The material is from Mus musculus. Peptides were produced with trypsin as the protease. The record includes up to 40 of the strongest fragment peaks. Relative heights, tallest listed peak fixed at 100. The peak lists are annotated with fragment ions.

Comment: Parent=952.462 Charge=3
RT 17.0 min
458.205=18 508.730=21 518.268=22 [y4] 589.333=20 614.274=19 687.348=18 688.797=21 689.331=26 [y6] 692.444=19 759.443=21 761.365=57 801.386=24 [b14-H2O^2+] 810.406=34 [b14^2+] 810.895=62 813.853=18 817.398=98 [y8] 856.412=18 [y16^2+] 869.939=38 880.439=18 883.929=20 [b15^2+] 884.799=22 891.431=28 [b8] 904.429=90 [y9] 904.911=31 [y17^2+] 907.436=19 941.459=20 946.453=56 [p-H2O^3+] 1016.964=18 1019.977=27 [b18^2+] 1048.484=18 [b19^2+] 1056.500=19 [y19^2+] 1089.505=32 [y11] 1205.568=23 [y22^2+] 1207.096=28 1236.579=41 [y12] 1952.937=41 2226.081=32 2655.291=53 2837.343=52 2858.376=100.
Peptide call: [+57.0215]-SGPFGQIFRPDNFVFGQSGAGNNWAK
Est. probability: 0.30
Observed mass: 2854.364 Da